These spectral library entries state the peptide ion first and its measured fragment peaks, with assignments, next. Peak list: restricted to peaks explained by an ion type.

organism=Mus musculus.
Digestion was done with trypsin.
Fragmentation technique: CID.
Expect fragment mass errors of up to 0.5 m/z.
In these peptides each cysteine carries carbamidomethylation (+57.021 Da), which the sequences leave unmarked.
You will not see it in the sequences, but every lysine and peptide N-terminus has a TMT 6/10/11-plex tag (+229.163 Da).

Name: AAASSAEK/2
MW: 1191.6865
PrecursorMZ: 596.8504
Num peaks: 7
273.14 3 a(1)+
301.14 5 b(1)+
372.22 7 b(2)+
376.23 8 y(1)+
443.15 6 b(3)+
530.25 4 b(4)+
587.80 100 parent-H2O++
Confidence: very high

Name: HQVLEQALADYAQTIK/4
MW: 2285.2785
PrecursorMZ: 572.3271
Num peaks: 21
376.21 100 y(1)+
377.20 17 y(1)+ iso1
418.80 19 b(5)++
482.85 37 b(6)++
489.19 47 y(2)+
490.33 13 y(2)+ iso1
518.37 91 b(7)++
534.22 15 y(7)++
567.93 24 parent-H2O++++
590.25 17 y(3)+
591.15 6 y(3)+ iso1
594.17 27 b(3)+
610.44 21 b(9)++
617.39 39 y(9)-H2O++
652.89 21 y(10)-H2O++
658.86 15 b(10)-H2O++
667.99 21 b(10)++
707.26 8 b(4)+
749.47 20 b(11)++
785.06 33 b(12)++
849.36 15 b(13)++
Confidence: very high

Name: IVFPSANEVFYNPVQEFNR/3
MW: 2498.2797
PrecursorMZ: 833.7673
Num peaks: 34
436.14 10 y(3)+
442.28 9 b(2)+
502.08 5 y(8)++
544.40 52 b(8)++
565.08 23 y(4)+
566.21 5 y(4)+ iso1
589.21 22 b(3)+
590.20 9 b(3)+ iso1
594.00 86 b(9)++
657.12 8 y(10)++
667.52 100 b(10)++
693.12 14 y(5)+
694.15 7 y(5)+ iso1
748.63 29 b(11)++
806.06 13 b(12)++
844.25 8 b(6)+
845.18 4 b(6)+ iso1
872.24 8 y(7)-NH3+
889.24 44 y(7)+
890.23 28 y(7)+ iso1
904.36 10 b(14)++
1003.24 44 y(8)+
1004.32 29 y(8)+ iso1
1032.93 30 b(16)++
1087.34 7 b(8)+
1088.40 5 b(8)+ iso1
1166.38 20 y(9)+
1167.33 13 y(9)+ iso1
1186.50 14 b(9)+
1313.38 14 y(10)+
1314.38 12 y(10)+ iso1
1333.58 6 b(10)+
1334.53 6 b(10)+ iso1
1496.57 5 b(11)+
Confidence: very high